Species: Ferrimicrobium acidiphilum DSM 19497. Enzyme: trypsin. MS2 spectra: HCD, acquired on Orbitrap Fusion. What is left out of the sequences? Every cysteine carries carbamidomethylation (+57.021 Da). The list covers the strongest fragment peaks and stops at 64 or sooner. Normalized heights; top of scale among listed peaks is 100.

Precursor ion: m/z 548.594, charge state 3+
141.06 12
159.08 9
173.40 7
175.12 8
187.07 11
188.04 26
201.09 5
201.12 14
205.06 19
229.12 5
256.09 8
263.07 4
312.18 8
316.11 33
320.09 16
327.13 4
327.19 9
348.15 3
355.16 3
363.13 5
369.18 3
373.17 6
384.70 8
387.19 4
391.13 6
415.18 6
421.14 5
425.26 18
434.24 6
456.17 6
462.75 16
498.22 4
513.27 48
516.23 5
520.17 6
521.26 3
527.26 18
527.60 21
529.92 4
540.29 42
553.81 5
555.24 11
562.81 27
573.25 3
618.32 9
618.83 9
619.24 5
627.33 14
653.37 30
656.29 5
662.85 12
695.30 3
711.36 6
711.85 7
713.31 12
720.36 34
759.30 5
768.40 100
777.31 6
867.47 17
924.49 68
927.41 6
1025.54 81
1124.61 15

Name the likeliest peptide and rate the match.
GM[Oxidation]DAEVTGVDIDLHR (99%)

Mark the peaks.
{"y6": 768.40, "y9": 1025.54, "y8": 924.49, "y9++": 513.27, "y4": 540.29, "y13++": 720.36, "internal DAE": 316.11, "y5": 653.37, "y10++": 562.81, "precursor-CH4SO+++ 13C": 527.60, "b2": 205.06, "precursor-CH4SO+++": 527.26, "y3": 425.26, "y7": 867.47, "y8++": 462.75, "b3": 320.09, "y10": 1124.61, "y11++": 627.33, "internal VT": 201.12, "b2-CH4SO": 141.06, "b8-CH4SO": 713.31, "y12++": 662.85, "b6-CH4SO": 555.24, "internal DA": 187.07, "y11-H2O++ 13C": 618.83, "internal TG": 159.08, "y5++": 327.19, "y11-H2O++": 618.32, "y6++": 384.70, "b3-CH4SO": 256.09, "y2": 312.18, "y1": 175.12, "y13-H2O++ 13C": 711.85, "y13-H2O++": 711.36, "internal TGVD": 373.17, "b5-CH4SO": 456.17, "b5": 520.17, "internal DAEV": 415.18, "b4": 391.13, "y7++": 434.24, "b8": 777.31, "internal AE": 201.09, "b6": 619.24, "b8-H2O": 759.30, "b7-CH4SO": 656.29, "y10-H2O++": 553.81, "internal EV": 229.12, "a4": 363.13, "internal EVTG": 387.19, "b4-CH4SO": 327.13, "internal M[Oxidation]D": 263.07}

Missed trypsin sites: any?
No missed sites.

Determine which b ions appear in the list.
b2, b3, b4, b5, b6 and b8.

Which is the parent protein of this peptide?
Alanine dehydrogenase 1 (ald, A0A0D8FYF4), residues 186 to 200.